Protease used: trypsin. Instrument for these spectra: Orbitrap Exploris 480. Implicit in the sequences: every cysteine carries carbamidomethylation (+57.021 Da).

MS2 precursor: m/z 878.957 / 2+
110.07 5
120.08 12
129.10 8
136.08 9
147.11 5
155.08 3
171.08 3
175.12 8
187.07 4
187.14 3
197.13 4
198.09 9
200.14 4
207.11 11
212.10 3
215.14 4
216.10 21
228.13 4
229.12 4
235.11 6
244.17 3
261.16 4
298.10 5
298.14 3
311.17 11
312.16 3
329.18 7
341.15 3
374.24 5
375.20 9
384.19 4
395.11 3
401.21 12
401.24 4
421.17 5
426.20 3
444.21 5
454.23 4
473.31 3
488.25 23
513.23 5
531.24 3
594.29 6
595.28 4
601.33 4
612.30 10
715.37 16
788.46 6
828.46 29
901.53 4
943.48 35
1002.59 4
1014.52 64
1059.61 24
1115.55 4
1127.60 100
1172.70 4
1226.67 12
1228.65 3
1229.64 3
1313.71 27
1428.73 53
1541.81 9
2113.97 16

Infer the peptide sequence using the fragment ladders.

The precursor sits at m/z 878.957 with charge 2+, so the neutral mass is 1755.899 Da.

Take water plus a proton (19.018) as the start and read the y series from the C-terminus:
y1 175.12: +156.10 = R
y3 401.21: +226.09 = a mass that would fit E + P
y4 488.25: +87.04 = S
y5 601.33: +113.08 = L/I
y6 715.37: +114.04 = N
y7 828.46: +113.09 = L/I
y8 943.48: +115.02 = D
y9 1014.52: +71.04 = A
y10 1127.60: +113.08 = L/I
y11 1226.67: +99.07 = V
y12 1313.71: +87.04 = S
y13 1428.73: +115.02 = D
y14 1541.81: +113.08 = L/I
Step from the last y ion to MH+: 215.10 = a mass that would fit N + T, or Q + S

b ladder (N-terminus first), start = proton (1.007):
b2 216.10: +215.09 = a mass that would fit N + T, or Q + S
b3 329.18: +113.08 = L/I
b4 444.21: +115.03 = D
b5 531.24: +87.03 = S

These singly charged ions give only part of the sequence: <gap 215.09>LDSVLADLNLS<gap 226.09>R. L is written for L/I.

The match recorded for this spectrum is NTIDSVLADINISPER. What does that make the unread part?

215.09 = NT (calculated 215.091)
226.09 = PE (calculated 226.095)
Peptide mass: 1755.900 Da (calculated).

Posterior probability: 99%
Fragment assignments:
ion	m/z
y1+	175.12
y3+	401.21
y4+	488.25
y5+	601.33
y6+	715.37
y7+	828.46
y8+	943.48
y9+	1014.52
y10+	1127.60
y11+	1226.67
y12+	1313.71
y13+	1428.73
y14+	1541.81
b2+	216.10
b3+	329.18
b4+	444.21
b5+	531.24
y3-NH3+	384.19
b2-H2O+	198.09
b3-H2O+	311.17
b3-NH3+	312.16
b4-H2O+	426.20
b5-H2O+	513.23
b6-H2O+	612.30
internal AD	187.07
internal TI-CO	187.14
internal TI-H2O	197.13
internal IN-CO	200.14
internal TI	215.14
internal IN	228.13
internal ID	229.12